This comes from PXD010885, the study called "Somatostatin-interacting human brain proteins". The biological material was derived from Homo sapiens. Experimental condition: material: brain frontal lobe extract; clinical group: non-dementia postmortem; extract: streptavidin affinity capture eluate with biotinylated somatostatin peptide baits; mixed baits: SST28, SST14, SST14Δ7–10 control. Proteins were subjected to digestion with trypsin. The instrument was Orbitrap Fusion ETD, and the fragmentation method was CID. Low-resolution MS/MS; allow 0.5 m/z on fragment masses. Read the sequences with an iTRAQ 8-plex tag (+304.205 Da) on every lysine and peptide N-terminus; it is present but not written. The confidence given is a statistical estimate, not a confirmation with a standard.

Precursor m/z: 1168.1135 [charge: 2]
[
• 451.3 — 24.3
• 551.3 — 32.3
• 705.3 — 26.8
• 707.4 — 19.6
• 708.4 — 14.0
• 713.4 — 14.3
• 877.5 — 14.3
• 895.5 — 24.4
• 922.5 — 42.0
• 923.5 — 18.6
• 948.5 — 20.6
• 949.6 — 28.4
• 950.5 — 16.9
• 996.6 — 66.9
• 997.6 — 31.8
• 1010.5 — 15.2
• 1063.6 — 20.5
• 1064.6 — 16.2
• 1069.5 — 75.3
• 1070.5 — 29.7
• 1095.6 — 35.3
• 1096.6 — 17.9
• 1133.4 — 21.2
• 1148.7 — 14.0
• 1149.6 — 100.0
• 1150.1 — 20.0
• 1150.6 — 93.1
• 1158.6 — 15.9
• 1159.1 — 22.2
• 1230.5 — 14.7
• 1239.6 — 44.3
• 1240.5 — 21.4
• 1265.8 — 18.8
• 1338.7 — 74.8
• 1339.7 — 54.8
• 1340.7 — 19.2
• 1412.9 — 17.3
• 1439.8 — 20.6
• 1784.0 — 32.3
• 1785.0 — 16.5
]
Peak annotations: nothing assigned
Possible sequences: not identified
Neutral mass: 2334.212 Da